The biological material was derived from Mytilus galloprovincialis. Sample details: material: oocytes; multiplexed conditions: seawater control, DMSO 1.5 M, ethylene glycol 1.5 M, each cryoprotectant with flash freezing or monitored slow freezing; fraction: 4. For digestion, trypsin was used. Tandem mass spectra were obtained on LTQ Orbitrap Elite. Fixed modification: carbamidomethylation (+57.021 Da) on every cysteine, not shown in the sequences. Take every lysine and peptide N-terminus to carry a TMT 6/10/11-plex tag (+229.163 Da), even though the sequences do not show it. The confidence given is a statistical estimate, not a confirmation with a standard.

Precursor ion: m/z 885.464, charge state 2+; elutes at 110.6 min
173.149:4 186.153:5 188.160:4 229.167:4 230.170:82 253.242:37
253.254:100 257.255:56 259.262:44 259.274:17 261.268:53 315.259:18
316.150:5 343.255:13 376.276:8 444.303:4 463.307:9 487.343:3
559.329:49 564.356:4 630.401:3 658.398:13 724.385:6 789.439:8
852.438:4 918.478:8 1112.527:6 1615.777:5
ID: ITDVMEQCTSK
Confidence: 99%
Other candidates: none
Chemical formula: C68[13C]8H130N16[15N]2O25S2
Intensity explained: 42%
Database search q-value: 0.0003
Protein: DNA replication licensing factor MCM7 (MCM7, A0A8B6GN57)
Location: 681-691
Species: Mytilus galloprovincialis
Measured neutral mass: 1768.913 Da
Ion assignments: {"whole tag": 230.17, "b3+": 559.33, "a1+": 315.26, "b4+": 658.40, "b1+": 343.26, "y2+": 463.31, "b6+": 918.48, "b5+": 789.44, "y1+": 376.28, "y4+": 724.39, "y7+": 1112.53, "internal TDV": 316.15, "y3+": 564.36, "b2+": 444.30, "y5+": 852.44, "a4+": 630.40}